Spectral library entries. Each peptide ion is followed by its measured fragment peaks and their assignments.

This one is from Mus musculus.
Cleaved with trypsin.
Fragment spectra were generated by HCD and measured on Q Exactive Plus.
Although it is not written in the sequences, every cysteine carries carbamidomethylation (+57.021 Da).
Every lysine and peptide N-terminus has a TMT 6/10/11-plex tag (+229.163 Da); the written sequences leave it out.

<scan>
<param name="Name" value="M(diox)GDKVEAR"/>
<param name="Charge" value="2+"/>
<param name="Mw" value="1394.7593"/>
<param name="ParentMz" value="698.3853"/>
<mz>1238.630 1237.630 1221.617 1220.605 1205.592 1193.652 1179.606 1178.606 1177.599 1166.587 1150.614 1122.613 1082.530 1081.530 1066.523 1064.516 1021.566 1003.566 993.572 993.482 992.487 922.500 894.507 866.450 864.447 831.520 814.493 771.490 689.872 689.375 681.359 680.324 677.369 676.406 674.394 668.368 666.370 620.333 619.818 619.322 611.319 586.374 582.721 582.674 575.810 565.247 565.205 561.813 511.289 502.786 497.292 493.263 474.266 473.777 468.231 461.754 457.332 423.228 418.296 416.264 393.199 376.273 375.197 365.205 315.115 313.243 299.152 263.191 262.206 248.180 246.155 245.180 243.164 236.188 230.169 229.129 211.118 188.159 186.152 178.052 176.159 175.156 175.118 174.655 173.149 159.132 158.136 158.129 158.092 157.132 157.108 156.123 155.126 136.075 116.070 113.071 112.087 110.071 101.100 100.103</mz>
<intensity>42.66 23.28 13.16 7.56 1.85 1.63 3.43 3.20 1.78 5.64 25.85 3.80 4.43 1.30 1.18 4.42 4.09 3.57 1.65 1.86 1.83 4.51 1.45 1.66 1.26 25.17 3.06 1.23 53.27 8.87 3.61 2.75 1.76 3.16 4.37 29.05 4.77 27.51 7.49 4.18 5.37 5.76 1.22 3.48 12.56 38.66 1.62 1.52 5.37 1.21 5.41 3.54 1.72 1.30 3.20 4.36 1.57 4.33 1.26 35.51 9.43 1.73 3.94 1.38 1.18 1.53 9.59 1.73 1.44 7.12 100.00 11.10 1.39 1.34 69.07 5.08 1.42 5.19 3.33 1.45 9.71 4.93 39.02 4.05 7.41 8.09 7.52 2.77 6.64 5.63 3.02 5.86 3.97 1.53 1.32 1.46 7.19 3.52 3.59 1.74</intensity>
<assignment>"" "" "" "" "" "" "" "" "" "" "b6" "a6" "" "" "" "" "b5" "y7" "a5" "" "" "b4" "a4" "" "" "y5" "y5-NH3" "" "parent-NH3²⁺" "parent-H2O²⁺" "" "" "" "" "" "" "" "" "" "" "" "internal KVE" "" "" "b6²⁺" "b3" "" "" "b5²⁺" "" "" "" "y4" "y6²⁺" "" "b4²⁺" "internal KV" "" "" "y5²⁺" "b1" "" "y3" "a1" "" "" "" "" "" "" "y2" "" "" "" "cleaved tag" "y2-NH3" "" "" "" "" "" "" "y1" "" "" "" "" "" "y1-NH3" "" "y1-H2O" "" "" "" "" "" "imm(R-NH3)" "" "" ""</assignment>
</scan>
Estimated probability: 90%